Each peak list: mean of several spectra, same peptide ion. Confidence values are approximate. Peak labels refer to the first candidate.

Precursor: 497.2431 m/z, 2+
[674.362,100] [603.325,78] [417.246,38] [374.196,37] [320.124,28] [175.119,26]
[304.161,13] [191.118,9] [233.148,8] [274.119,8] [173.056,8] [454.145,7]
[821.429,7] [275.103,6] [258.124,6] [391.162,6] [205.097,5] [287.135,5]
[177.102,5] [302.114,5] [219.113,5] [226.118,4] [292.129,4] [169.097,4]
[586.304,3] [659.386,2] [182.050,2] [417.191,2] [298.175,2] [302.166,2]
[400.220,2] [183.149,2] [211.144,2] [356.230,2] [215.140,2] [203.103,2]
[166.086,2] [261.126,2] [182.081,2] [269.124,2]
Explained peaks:
y(1): 175.12
y(2): 304.16
y(3): 417.25
y(4): 603.33
y(4) 2+: 302.17
y(5): 674.36
y(6): 821.43
b(2): 173.06
b(3): 320.12
b(4): 391.16
y(2)-NH3: 287.14
y(3)-NH3: 400.22
y(4)-NH3: 586.30
b(3)-H2O: 302.11
a(3): 292.13
internal GF-CO: 177.10
internal FA-CO: 191.12
internal GF: 205.10
internal FA: 219.11
internal AW: 258.12
Putative peptide: DGFAWIER
Probability: 99%
Not ruled out: none
Modifications: none
Chemical formula: C46H64N12O13
Calculated monoisotopic mass: 992.4716 Da
Bonds covered: 6 of 7
Protein match: tRNA-modifying protein YgfZ (ygfZ, P0ADE8)
Location: 80-87
Species: Escherichia coli
Order not shown by the fragments: D1-G2

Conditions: Species of origin: Escherichia coli. The data were collected using HCD fragmentation.